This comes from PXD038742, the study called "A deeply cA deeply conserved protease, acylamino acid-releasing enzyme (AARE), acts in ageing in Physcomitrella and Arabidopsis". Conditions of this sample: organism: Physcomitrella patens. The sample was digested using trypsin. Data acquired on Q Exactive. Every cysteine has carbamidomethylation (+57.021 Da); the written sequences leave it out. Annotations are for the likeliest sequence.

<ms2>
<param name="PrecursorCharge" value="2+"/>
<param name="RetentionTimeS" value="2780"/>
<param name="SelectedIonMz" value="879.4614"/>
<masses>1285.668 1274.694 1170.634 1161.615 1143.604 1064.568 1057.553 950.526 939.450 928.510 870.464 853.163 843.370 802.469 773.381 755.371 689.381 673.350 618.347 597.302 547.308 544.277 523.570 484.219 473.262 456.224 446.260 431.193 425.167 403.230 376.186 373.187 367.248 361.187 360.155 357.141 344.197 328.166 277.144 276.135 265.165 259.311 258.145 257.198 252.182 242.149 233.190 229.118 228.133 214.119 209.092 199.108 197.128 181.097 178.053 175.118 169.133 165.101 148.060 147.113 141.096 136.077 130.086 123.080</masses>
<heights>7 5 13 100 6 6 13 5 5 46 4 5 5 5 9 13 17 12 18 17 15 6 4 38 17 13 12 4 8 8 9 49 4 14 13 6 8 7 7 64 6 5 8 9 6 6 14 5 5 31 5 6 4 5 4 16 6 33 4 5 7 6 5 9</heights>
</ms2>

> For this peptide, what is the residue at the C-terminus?
Lysine [K].

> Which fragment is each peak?
147.113 → y1 +K
446.260 → y4 +GIE
547.308 → y5 +T
618.347 → y6 +A
689.381 → y7 +A
802.469 → y8 +I
1064.568 → y10 +DF
1161.615 → y11 +P
1274.694 → y12 +L
209.092 → b2 +[-17.0265]-QP
484.219 → b4 +FQ
597.302 → b5 +L
130.086 → y1-NH3
258.145 → y2-H2O
1143.604 → y11-H2O
181.097 → a2
328.166 → a3
456.224 → a4
360.155 → int PDF
373.187 → int PFQ
376.186 → int DFI
544.277 → int PDFIA

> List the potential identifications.
[-17.0265]-QPFQLPDFIAATGIEK, probability 99%

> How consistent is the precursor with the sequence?
The calculated value is m/z 879.4591, and the resulting error is +2.6 ppm.

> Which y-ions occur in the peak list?
y1, y4, y5, y6, y7, y8, y10, y11 and y12.